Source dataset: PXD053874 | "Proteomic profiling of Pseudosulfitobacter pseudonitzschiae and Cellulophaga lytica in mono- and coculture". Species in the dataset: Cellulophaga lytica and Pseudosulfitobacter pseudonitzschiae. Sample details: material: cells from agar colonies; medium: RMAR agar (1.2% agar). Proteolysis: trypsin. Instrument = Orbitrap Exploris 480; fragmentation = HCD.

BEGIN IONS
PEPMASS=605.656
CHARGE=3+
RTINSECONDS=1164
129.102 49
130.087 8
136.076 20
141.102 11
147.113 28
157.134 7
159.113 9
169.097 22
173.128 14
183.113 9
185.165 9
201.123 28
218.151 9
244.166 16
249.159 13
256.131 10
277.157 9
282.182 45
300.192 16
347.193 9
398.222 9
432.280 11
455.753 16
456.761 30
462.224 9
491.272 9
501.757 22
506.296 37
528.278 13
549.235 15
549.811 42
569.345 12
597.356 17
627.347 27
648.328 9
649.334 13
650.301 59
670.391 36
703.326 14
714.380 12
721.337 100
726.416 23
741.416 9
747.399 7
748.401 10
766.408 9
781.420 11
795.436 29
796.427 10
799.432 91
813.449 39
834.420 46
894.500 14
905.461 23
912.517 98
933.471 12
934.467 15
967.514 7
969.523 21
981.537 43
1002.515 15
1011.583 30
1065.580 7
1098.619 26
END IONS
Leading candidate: NGEKVVVSPAIATSDAEK
Chance of being right: 0.99
Alternatives: none close
Modified residues: none
Calculated mass: 1813.9422 Da
Explained intensity: 45%
Backbone bonds with an ion: 11 of 17
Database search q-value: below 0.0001
Order not fixed by the main ion series: N1-V5, T13-S14, A16-E17
Assigned peaks: y1-H2O at 129.102, y1-NH3 at 130.087, y1 at 147.113, b5-NH3²⁺ at 256.131, internal PAI at 282.182, y3 at 347.193, b8-H2O²⁺ at 398.222, b9²⁺ at 455.753, y4 at 462.224, b10²⁺ at 491.272, y10²⁺ at 501.757, b5 at 528.278, b6 at 627.347, y6 at 650.301, y7-H2O at 703.326, y7 at 721.337, b7 at 726.416, b8-H2O at 795.436, b8-NH3 at 796.427, b8 at 813.449, y8 at 834.420, y9 at 905.461, b10 at 981.537, y10 at 1002.515